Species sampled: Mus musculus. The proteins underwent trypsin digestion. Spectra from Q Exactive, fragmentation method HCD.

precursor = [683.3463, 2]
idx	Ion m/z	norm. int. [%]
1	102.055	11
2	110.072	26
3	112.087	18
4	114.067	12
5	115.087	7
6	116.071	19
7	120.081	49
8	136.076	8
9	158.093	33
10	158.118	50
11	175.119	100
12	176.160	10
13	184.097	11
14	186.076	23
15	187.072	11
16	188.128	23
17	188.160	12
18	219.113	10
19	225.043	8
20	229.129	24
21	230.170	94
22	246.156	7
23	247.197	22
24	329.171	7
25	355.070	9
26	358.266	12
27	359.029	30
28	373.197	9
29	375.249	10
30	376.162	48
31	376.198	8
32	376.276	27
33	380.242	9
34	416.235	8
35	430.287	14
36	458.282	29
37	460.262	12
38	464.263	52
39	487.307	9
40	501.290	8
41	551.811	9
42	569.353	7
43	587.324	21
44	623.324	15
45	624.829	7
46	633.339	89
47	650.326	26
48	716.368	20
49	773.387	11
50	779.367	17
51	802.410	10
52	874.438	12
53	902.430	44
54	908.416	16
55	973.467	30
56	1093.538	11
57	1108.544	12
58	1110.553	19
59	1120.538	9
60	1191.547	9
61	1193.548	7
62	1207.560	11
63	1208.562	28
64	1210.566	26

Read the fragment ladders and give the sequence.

Charge 2+ and m/z 683.3463 put the neutral mass of the precursor at 1364.678 Da.

We read the y series from the C-terminus, starting from water plus a proton (19.018):
y1 175.119: +156.101 = R
y2 246.156: +71.037 = A
y4 464.263: +218.107 = a gap that may be A + F (this step gives no order)
y(n) 650.326: +186.063 = a gap that may be W, or A + D, or E + G (this step gives no order)
y(n) 779.367: +129.041 = E
y(n) 908.416: +129.049 = E
Gap from the last y ion to MH+: 457.27 = a gap that may be D + L/I, or E + V, or M + P, after taking off the terminal +229.16 (this step gives no order)

Start at 1.007 (a proton) and follow the b series from the N-terminus:
b(n) 458.282: +457.275 = a gap that may be D + L/I, or E + V, or M + P, after taking off the terminal +229.16 (this step gives no order)
b(n) 587.324: +129.042 = E
b(n) 716.368: +129.044 = E
b(n) 773.387: +57.019 = G
b(n) 902.430: +129.043 = E
b(n) 973.467: +71.037 = A
b(n) 1120.538: +147.071 = F
Going from the last b ion to the whole peptide (MH+ minus water): 227.14 = a gap that may be A + R, or L/I + N, or Q + V (this step gives no order)

These singly charged ions give only part of the sequence: <457.275>EEGEAFAR.

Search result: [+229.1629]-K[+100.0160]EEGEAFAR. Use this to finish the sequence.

[+229.1629]-K[+100.0160] accounts for the 457.275 gap (calc. 457.274).
Peptide mass: 1364.677 Da (calculated).

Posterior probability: 0.90
What each peak is:
- 102.055: immonium E
- 112.087: immonium R-NH3
- 120.081: immonium F
- 158.093: y1-NH3
- 175.119: y1
- 229.129: y2-NH3
- 230.170: whole tag
- 246.156: y2
- 376.198: y3-NH3
- 430.287: a1
- 458.282: b1
- 464.263: y4
- 587.324: b2
- 650.326: y6
- 716.368: b3
- 773.387: b4
- 779.367: y7
- 874.438: a5
- 902.430: b5
- 908.416: y8
- 973.467: b6
- 1120.538: b7